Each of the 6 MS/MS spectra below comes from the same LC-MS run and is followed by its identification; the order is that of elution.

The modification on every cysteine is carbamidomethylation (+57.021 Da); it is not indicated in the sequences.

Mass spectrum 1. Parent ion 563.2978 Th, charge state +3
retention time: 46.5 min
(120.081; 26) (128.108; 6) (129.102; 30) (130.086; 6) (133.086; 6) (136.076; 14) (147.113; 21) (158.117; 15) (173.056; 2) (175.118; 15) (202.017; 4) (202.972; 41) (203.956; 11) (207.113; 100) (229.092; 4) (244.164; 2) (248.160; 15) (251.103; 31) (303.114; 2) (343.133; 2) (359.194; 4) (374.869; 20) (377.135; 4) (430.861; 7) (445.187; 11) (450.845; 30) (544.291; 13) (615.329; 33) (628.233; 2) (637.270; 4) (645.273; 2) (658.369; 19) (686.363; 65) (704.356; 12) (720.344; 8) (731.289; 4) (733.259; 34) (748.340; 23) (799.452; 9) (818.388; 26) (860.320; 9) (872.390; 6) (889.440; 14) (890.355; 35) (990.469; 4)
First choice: KICAAAAIANNNVETK
Chance of being right: 99%
Alternatives: nothing close
Fragment annotation: 129.102 [y_1-H2O] | 130.086 [y_1-NH3] | 147.113 [y_1] | 248.160 [y_2] | 303.114 [internal CAA] | 343.133 [internal NNN] | 359.194 [y_3-H2O] | 544.291 [b_5] | 615.329 [b_6] | 658.369 [a_7] | 686.363 [b_7] | 704.356 [y_6] | 799.452 [b_8] | 818.388 [y_7] | 889.440 [y_8]

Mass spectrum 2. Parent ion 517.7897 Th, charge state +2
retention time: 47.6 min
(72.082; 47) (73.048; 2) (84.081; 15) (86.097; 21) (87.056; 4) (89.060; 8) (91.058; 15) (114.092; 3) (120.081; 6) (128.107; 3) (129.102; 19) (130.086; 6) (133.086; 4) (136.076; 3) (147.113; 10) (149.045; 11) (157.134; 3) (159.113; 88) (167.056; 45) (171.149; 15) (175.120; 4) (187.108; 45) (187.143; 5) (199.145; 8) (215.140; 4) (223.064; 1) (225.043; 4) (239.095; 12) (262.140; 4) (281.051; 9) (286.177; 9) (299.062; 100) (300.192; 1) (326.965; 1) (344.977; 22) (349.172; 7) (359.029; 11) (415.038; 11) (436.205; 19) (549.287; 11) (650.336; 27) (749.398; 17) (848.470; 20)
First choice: SVVVTLSSDK
Chance of being right: 99%
Alternatives: nothing close
Fragment annotation: 72.082 [immonium V] | 84.081 [immonium K-NH3] | 86.097 [immonium L/I] | 129.102 [y_1-H2O] | 130.086 [y_1-NH3] | 147.113 [y_1] | 159.113 [a_2] | 171.149 [internal VV-CO] | 187.108 [b_2] | 187.143 [internal TL-CO] | 199.145 [internal VV] | 215.140 [internal TL] | 262.140 [y_2] | 286.177 [b_3] | 300.192 [internal VVT] | 349.172 [y_3] | 436.205 [y_4] | 549.287 [y_5] | 650.336 [y_6] | 749.398 [y_7] | 848.470 [y_8]

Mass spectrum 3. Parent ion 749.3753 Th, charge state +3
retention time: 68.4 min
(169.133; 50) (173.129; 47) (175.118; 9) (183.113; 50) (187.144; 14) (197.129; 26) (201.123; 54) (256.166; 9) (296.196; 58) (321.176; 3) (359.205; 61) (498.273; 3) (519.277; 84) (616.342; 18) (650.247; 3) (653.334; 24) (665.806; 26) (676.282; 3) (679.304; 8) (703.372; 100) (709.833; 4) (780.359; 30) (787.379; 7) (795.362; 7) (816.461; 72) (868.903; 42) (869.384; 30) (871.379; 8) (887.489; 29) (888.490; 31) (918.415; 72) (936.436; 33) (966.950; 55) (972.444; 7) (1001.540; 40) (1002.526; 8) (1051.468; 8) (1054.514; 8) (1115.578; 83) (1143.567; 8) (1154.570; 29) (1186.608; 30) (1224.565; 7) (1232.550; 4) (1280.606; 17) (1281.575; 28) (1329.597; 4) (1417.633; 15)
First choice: VTIPVFTAHGTADGVTCPTSSK
Chance of being right: 99%
Alternatives: nothing close
Fragment annotation: 173.129 [a_2] | 183.113 [b_2-H2O] | 201.123 [b_2] | 296.196 [b_3-H2O] | 321.176 [y_3] | 519.277 [y_5] | 653.334 [internal PVFTAH] | 679.304 [y_6] | 780.359 [y_7] | 795.362 [y_16++] | 868.903 [y_17++] | 936.436 [y_9] | 966.950 [y_19++] | 1051.468 [y_10] | 1417.633 [y_14]

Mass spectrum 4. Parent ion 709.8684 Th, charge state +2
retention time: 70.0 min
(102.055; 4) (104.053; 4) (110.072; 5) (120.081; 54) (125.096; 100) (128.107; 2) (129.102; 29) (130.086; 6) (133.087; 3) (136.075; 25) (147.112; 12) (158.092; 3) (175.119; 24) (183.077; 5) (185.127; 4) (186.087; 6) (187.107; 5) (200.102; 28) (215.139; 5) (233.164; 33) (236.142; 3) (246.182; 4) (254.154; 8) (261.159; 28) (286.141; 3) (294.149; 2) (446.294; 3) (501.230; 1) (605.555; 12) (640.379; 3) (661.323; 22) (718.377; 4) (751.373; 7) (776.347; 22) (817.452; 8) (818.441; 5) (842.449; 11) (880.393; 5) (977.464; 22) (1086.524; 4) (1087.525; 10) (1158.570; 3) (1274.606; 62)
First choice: LFANMMAGHSLVK
Chance of being right: 99%
Alternatives: nothing close
Fragment annotation: 104.053 [immonium M] | 110.072 [immonium H] | 120.081 [immonium F] | 129.102 [y_1-H2O] | 130.086 [y_1-NH3] | 147.112 [y_1] | 233.164 [a_2] | 246.182 [y_2] | 261.159 [b_2] | 446.294 [y_4] | 640.379 [y_6] | 842.449 [y_8] | 1087.525 [y_10] | 1158.570 [y_11]

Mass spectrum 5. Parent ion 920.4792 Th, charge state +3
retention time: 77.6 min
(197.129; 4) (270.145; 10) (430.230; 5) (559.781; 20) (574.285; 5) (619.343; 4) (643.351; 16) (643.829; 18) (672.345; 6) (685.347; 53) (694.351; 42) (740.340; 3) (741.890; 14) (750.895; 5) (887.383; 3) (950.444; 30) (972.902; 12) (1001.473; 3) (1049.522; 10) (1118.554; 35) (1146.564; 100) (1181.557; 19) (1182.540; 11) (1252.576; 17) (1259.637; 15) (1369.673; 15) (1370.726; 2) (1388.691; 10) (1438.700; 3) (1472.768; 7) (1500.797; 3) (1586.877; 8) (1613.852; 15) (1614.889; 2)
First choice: (ac)-ADSEHVRPLAPATILPVSDESASNIK
Chance of being right: 90%
Alternatives: nothing close
Fragment annotation: 197.129 [internal PV] | 270.145 [internal PAT] | 559.781 [b_10++] | 619.343 [y_6] | 643.829 [b_12++] | 685.347 [b_13-H2O++] | 694.351 [b_13++] | 741.890 [b_14-H2O++] | 750.895 [b_14++] | 950.444 [y_9] | 1049.522 [y_10] | 1118.554 [b_10] | 1146.564 [y_11] | 1259.637 [y_12] | 1369.673 [b_13-H2O] | 1500.797 [b_14] | 1613.852 [b_15]

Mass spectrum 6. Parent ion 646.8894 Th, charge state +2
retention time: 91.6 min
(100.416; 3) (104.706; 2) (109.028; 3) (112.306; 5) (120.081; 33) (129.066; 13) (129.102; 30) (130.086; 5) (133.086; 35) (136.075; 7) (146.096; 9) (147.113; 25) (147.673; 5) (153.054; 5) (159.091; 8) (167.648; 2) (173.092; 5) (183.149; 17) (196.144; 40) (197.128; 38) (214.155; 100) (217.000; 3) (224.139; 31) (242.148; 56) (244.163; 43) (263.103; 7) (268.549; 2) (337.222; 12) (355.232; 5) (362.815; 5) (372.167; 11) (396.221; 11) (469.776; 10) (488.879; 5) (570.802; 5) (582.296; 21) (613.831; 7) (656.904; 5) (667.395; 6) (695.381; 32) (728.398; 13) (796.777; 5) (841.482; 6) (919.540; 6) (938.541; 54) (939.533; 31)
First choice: QIIPLGQWLPK
Chance of being right: 99%
Alternatives: nothing close
Fragment annotation: 129.102 [y_1-H2O] | 130.086 [y_1-NH3] | 147.113 [y_1] | 159.091 [immonium W] | 214.155 [a_2] | 224.139 [b_2-H2O] | 242.148 [b_2] | 244.163 [y_2] | 337.222 [b_3-H2O] | 355.232 [b_3] | 372.167 [internal GQW] | 396.221 [internal PLGQ] | 469.776 [y_8++] | 582.296 [internal PLGQW] | 695.381 [internal PLGQWL] | 728.398 [y_6] | 841.482 [y_7] | 938.541 [y_8]

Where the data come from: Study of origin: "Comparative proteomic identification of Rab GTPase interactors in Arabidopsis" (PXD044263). Source species: Arabidopsis thaliana. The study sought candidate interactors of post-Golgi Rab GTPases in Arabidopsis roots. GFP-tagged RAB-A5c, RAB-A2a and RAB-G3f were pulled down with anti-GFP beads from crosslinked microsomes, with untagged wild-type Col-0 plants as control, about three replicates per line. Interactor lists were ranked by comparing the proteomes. Liquid-grown seedling roots treated with NAA; DTSSP crosslinking, microsome solubilisation in CHAPS, anti-GFP magnetic bead co-IP; short SDS-PAGE, in-gel trypsin digestion; C18 nanoLC 60 min gradient, Q Exactive HF, top-12 HCD. Enzyme used for proteolysis: trypsin.